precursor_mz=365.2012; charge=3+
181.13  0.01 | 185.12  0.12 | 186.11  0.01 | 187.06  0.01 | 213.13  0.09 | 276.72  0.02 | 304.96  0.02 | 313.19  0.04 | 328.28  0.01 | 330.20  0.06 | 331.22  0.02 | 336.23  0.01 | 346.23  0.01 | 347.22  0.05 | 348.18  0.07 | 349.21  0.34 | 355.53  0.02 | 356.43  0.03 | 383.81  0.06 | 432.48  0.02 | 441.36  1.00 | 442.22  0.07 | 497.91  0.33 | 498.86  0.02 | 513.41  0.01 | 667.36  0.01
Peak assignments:
- y6^2, 383.81
- y7^2, 441.36
- y8^2, 497.91
- b2, 213.13
- a2 or y4^3, 185.12
ID: VLDVDNYKK (near certain)
Mods: none; Backbone bonds with an ion: 3 of 8; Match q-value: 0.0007; Precursor neutral mass: 1092.582 Da; Stretches of unproven order: V4-K9

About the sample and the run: This one is from Clostridioides difficile 050-P50-2011. Experimental condition: material: cells (cytoplasmic proteome); genotype: wild type; treatment: low iron; dose: 0.2 µM iron; time: exponential growth phase; medium: Clostridium difficile minimal medium (CDMM). Digestion of the proteins employed trypsin. Instrument = LTQ Orbitrap Elite; fragmentation = CID. Fragment m/z values are accurate only to about 0.5.